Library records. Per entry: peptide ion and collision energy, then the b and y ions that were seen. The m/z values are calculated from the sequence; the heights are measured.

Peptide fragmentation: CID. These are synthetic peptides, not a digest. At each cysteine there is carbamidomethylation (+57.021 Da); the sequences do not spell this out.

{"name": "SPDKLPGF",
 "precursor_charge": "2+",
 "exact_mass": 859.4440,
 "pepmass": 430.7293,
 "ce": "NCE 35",
 "peaks": [[166.086,0.11,"y1"],[185.092,0.14,"b2"],[223.108,0.06,"y2"],[300.119,0.08,"b3"],[320.160,0.77,"y3"],[338.687,0.01,"y6++"],[348.190,0.05,"b7++"],[387.213,1.00,"y7++"],[433.245,0.01,"y4"],[541.298,0.56,"b5"],[561.340,0.09,"y5"],[638.351,0.05,"b6"],[676.366,0.49,"y6"],[695.372,0.18,"b7"],[773.419,0.03,"y7"]]}

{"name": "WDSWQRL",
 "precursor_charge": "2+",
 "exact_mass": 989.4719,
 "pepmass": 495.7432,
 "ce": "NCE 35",
 "peaks": [[288.203,0.19,"y2"],[302.114,0.45,"b2"],[345.190,0.01,"y5++"],[389.146,0.12,"b3"],[416.262,0.33,"y3"],[430.196,0.19,"b6++"],[575.225,0.04,"b4"],[602.341,0.21,"y4"],[689.373,1.00,"y5"],[703.283,0.06,"b5"],[804.400,0.16,"y6"],[859.385,0.06,"b6"]]}

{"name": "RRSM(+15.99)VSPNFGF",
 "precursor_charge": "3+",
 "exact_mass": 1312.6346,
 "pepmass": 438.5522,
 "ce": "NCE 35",
 "peaks": [[157.108,0.01,"b2++"],[166.086,0.15,"y1"],[223.108,0.05,"y2"],[274.142,0.01,"b4++"],[313.210,0.01,"b2"],[367.192,0.01,"b6++"],[370.176,0.02,"y3"],[415.719,0.03,"b7++"],[472.740,0.09,"b8++"],[484.219,0.01,"y4"],[546.274,0.28,"b9++"],[547.277,0.02,"b4"],[574.785,1.00,"b10++"],[579.274,0.01,"y10++"],[581.272,0.01,"y5"],[646.345,0.01,"b5"],[668.304,0.01,"y6"],[733.377,0.01,"b6"]]}

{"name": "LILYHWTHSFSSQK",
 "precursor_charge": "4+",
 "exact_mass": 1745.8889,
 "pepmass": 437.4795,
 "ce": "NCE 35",
 "peaks": [[138.089,0.01,"y2++"],[147.113,0.03,"y1"],[225.121,0.01,"y4++"],[227.175,1.00,"b2"],[274.136,0.01,"y7+++"],[275.171,0.21,"y2"],[307.819,0.02,"y8+++"],[320.694,0.05,"b5++"],[340.259,0.07,"b3"],[342.172,0.09,"y6++"],[355.527,0.03,"b8+++"],[362.203,0.03,"y3"],[384.538,0.10,"b9+++"],[410.701,0.08,"y7++"],[415.532,0.37,"y10+++"],[449.235,0.23,"y4"],[461.225,0.12,"y8++"],[462.572,0.06,"b11+++"],[464.258,0.06,"b7++"],[469.886,0.67,"y11+++"],[491.582,0.02,"b12+++"],[503.323,0.02,"b4"],[532.787,0.10,"b8++"],[534.268,0.03,"b13+++"],[554.265,0.41,"y9++"],[596.304,0.09,"y5"],[622.794,0.30,"y10++"],[640.382,0.03,"b5"],[683.336,0.12,"y6"],[693.354,0.02,"b11++"],[704.326,0.23,"y11++"],[736.870,0.03,"b12++"],[760.868,0.02,"y12++"],[817.410,0.01,"y13++"],[820.395,0.01,"y7"],[921.442,0.01,"y8"],[927.509,0.01,"b7"]]}